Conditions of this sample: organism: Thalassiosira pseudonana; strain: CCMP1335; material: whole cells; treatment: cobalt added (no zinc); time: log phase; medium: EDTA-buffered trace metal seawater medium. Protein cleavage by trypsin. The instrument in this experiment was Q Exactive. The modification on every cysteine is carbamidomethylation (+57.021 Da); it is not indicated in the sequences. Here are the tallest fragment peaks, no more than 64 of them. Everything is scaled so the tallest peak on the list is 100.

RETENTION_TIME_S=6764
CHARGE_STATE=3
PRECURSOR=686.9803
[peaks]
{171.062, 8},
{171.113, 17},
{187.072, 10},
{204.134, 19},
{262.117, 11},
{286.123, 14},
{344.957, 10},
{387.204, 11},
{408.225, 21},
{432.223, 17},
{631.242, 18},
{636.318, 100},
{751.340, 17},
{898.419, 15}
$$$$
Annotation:
- y2 +GK, 204.134
- y4 +GF, 408.225
- y6 +PM, 636.318
- y7 +D, 751.340
- y8 +F, 898.419
- b2 +VA, 171.113
- b4 +FN, 432.223
- int. GE, 187.072
- int. FN, 262.117
- int. PMG, 286.123
- int. PEM[Oxidation]AGE, 631.242
ID: VAFNPEM[Oxidation]AGEVFDPMGFGK
Confidence in the match: probable
Molecular formula: C93H135N21O28S2 | Monoisotopic mass: 2057.9227 Da | Precursor mass error: -1.8 ppm | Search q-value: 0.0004